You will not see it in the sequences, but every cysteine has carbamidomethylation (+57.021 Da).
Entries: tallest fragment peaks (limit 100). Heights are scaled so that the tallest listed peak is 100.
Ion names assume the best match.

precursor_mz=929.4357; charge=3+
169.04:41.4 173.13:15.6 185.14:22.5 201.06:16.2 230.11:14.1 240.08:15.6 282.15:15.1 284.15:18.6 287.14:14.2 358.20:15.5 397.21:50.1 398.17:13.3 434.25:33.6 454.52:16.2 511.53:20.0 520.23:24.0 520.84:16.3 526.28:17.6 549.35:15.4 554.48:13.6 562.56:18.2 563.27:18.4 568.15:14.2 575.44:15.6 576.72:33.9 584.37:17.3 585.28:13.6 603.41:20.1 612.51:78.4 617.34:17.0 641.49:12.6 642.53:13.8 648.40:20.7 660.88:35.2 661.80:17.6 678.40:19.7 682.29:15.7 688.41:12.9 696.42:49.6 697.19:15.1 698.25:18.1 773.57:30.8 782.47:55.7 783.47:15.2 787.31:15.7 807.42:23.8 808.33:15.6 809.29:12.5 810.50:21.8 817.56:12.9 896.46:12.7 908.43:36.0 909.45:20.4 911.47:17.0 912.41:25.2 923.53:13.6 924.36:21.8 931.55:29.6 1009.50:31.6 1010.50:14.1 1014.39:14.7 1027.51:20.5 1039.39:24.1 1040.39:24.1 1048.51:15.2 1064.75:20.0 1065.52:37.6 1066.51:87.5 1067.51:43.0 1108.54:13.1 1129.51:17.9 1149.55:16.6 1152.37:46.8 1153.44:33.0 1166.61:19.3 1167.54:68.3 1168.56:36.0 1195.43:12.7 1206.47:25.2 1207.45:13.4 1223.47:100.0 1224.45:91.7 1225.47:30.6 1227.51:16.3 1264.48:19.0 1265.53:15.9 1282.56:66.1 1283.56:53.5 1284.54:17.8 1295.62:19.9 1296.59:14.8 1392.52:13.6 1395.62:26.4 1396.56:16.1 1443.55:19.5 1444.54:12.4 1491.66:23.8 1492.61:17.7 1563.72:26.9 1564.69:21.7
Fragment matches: y3 (434.25), y4 (549.35), y5 (678.40), y6 (807.42), y7 (908.43), y8 (1009.50), y9 (1066.51), y10 (1167.54), y10(2+) (584.37), y11 (1282.56), y12 (1395.62), y14 (1563.72), y14(2+) (782.47), b2 (230.11), b3 (287.14), b5 (563.27), b7 (787.31), b8 (924.36), b9 (1039.39), b9(2+) (520.23), b10 (1152.37), b10(2+) (576.72), b11 (1223.47), b11(2+) (612.51), b12(2+) (660.88), b13(2+) (696.42), b15(2+) (810.50), y9-H2O (1048.51), y10-H2O (1149.55), b11-NH3 (1206.47), a11 (1195.43), y6 isotope (808.33), y7 isotope (909.45), y8 isotope (1010.50), y9 isotope (1067.51), b10 isotope (1153.44), y10 isotope (1168.56), b11-NH3 isotope (1207.45), b11 isotope (1224.45), y11 isotope (1283.56), y12 isotope (1396.56), y14 isotope (1564.69)
Interpretation: DNGEFSHHDLAPALDTGTTEEDR[Label:13C(6)15N(4)]LK[Label:13C(6)15N(2)] (near certain, 99%)
PTMs: a heavy SILAC label on R23 and a heavy SILAC label on K25
Chemical formula: C104[13C]12H178N28[15N]6O45
Calculated mass: 2785.2910 Da
Mass error: -2.1 ppm
Explained intensity: 57%
Observed mass: 2785.285 Da
Residues whose order the peaks leave open: D1-N2, E4-F5, S6-H7, R23-K25

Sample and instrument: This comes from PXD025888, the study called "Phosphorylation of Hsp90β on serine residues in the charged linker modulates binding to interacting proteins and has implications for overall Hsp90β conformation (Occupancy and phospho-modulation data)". The sample material stems from Homo sapiens. Which instrument? Orbitrap Fusion. Fragments were measured at unit resolution, so match them within 0.5 m/z.